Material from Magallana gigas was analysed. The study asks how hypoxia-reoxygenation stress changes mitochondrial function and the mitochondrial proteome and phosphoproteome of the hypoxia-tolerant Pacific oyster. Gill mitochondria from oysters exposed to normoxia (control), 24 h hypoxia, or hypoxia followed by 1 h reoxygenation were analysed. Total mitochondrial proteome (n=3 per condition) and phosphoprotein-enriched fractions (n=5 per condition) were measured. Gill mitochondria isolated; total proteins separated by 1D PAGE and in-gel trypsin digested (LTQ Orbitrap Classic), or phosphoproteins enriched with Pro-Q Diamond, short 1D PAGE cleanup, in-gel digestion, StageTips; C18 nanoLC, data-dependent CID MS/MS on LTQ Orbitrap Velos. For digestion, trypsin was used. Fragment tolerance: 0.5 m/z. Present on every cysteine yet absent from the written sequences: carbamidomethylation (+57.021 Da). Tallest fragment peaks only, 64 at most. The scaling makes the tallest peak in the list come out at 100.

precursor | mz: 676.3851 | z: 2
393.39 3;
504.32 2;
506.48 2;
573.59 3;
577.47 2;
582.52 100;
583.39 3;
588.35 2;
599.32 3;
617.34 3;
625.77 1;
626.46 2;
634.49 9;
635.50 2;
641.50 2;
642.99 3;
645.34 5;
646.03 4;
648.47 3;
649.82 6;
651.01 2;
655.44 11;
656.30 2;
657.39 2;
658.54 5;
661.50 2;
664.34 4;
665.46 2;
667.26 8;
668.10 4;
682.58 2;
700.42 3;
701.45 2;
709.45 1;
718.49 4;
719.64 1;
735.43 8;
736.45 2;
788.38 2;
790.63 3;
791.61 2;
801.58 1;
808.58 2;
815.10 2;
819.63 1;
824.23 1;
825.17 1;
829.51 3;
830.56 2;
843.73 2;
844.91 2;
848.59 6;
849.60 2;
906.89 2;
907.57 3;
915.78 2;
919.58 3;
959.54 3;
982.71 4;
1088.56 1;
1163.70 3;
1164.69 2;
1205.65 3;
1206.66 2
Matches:
  TSPFALTGAIFVK | 99%
PTMs: none
Elemental formula: C65H102N14O17
Monoisotopic mass: 1350.7547 Da
Precursor error: +0.7 ppm
Matched intensity: 58%
Backbone bonds with an ion: 8 of 12
Neutral mass: 1350.756 Da
Order not fixed by the main ion series: T1-S2, P3-F4, G8-A9, F11-V12
Peaks accounted for:
  393.39 y3
  506.48 y4
  582.52 y11++
  599.32 b6-H2O
  634.49 y6
  635.50 y6 iso1
  667.26 precursor-H2O++
  700.42 b7-H2O
  735.43 y7
  736.45 y7 iso1
  848.59 y8
  849.60 y8 iso1
  919.58 y9
  959.54 b10
  1163.70 y11
  1164.69 y11 iso1
  1205.65 b12
  1206.66 b12 iso1